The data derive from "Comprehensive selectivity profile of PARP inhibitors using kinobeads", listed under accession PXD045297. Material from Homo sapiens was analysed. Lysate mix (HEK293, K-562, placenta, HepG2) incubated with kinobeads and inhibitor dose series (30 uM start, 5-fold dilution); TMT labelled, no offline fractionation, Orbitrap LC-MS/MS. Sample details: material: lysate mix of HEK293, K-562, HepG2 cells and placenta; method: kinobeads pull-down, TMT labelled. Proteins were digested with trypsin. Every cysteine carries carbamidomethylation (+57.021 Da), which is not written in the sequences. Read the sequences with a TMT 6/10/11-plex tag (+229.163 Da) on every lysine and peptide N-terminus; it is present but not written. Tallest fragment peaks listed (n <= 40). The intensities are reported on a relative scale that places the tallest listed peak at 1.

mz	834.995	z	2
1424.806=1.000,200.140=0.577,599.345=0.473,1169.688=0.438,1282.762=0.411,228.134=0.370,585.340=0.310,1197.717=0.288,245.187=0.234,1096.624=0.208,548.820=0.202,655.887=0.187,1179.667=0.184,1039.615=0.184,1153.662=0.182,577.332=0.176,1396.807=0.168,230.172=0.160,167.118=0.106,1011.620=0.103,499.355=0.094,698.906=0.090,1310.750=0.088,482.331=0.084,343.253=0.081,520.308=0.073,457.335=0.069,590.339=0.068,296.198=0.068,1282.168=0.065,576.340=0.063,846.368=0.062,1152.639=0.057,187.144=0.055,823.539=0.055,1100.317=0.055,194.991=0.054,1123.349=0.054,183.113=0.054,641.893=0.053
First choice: IRPLNSEGTLNLL
Confidence: 0.99
Share of listed intensity explained: 69% | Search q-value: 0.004 | Organism: Homo sapiens | Order taken from the database: P3-N5, S6-E7
Peak identities: 245.187 [y2 +LL], 343.253 [b1 +I], 499.355 [b2 +R], 823.539 [b5 +PLN], 1039.615 [b7 +SE], 520.308 [b7 2+], 1096.624 [b8 +G], 548.820 [b8 2+], 599.345 [b9 2+ +T], 1310.750 [b10 +L], 655.887 [b10 2+], 1424.806 [b11 +N], 1152.639 [y11-H2O], 482.331 [b2-NH3], 1179.667 [b9-H2O], 590.339 [b9-H2O 2+], 1011.620 [a7], 1282.762 [a10], 1396.807 [a11], 200.140 [int. LN-CO], 228.134 [int. LN], 230.172 [cleaved tag]